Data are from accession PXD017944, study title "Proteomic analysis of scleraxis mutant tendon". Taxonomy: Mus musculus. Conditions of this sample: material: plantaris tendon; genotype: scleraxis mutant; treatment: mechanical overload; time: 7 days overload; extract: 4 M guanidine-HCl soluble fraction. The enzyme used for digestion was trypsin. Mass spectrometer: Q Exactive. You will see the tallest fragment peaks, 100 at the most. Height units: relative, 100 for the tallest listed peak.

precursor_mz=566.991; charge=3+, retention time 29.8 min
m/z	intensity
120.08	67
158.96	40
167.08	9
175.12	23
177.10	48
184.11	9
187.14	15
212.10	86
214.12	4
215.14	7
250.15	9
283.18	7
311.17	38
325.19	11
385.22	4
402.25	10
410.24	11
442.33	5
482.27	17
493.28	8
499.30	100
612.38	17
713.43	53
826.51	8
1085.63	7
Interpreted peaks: 499.30 [y(4)], 212.10 [int PN], 120.08 [imm. F], 713.43 [y(6)], 177.10 [a(2)], 311.17 [int PNV], 175.12 [y(1)], 612.38 [y(5)], 482.27 [y(4)-NH3], 187.14 [int IT-CO], 410.24 [int PNVV], 325.19 [int LPN], 402.25 [y(3)], 250.15 [y(4)²⁺], 184.11 [int PN-CO], 826.51 [y(7)], 215.14 [int IT], 1085.63 [y(10)], 214.12 [int NV], 385.22 [y(3)-NH3]
Rank 1: GFPNVVTSAITLPNIR
Estimated probability: 0.90
Molecular formula: C77H127N21O22
Calculated mass: 1697.9465 Da
Explained intensity: 89%
Backbone bonds with an ion: 7 of 15
Source protein: Proteoglycan 4 (Prg4, Q9JM99)
Residues: 995-1010
Taxon: Mus musculus
Neutral mass: 1697.951 Da